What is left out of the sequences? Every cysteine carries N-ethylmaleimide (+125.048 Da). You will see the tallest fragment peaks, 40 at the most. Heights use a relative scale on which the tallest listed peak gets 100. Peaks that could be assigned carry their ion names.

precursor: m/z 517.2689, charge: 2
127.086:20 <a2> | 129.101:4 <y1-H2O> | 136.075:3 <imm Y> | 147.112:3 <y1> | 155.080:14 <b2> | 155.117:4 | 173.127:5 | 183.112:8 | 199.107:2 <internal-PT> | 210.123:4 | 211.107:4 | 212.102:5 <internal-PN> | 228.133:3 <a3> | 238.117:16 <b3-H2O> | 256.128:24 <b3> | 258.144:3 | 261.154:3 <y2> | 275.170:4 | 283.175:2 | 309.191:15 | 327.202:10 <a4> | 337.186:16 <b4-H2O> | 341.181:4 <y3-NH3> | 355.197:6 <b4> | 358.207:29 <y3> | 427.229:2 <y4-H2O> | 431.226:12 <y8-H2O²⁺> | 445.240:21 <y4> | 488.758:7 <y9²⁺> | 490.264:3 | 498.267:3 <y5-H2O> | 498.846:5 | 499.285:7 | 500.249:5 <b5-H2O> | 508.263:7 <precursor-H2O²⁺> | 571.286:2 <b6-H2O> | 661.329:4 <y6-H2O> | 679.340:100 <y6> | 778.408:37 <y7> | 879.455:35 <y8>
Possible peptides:
* GPTVYASPNK (prob. 0.99)
Calculated monoisotopic mass: 1032.5240 Da
Error: -0.7 ppm
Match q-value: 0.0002
Measured neutral mass: 1032.523 Da

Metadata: The study's record names Yarrowia lipolytica and Rhodotorula toruloides. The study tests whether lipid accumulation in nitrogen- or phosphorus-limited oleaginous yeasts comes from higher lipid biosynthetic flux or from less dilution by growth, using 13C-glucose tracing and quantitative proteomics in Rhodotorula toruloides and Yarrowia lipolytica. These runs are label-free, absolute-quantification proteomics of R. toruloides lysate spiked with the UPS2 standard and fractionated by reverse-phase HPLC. The sample: strain: IFO0880; material: cells; method: label-free data-dependent acquisition, Orbitrap Fusion Lumos. The protein sample was treated with trypsin for digestion. Peptide fragmentation: HCD.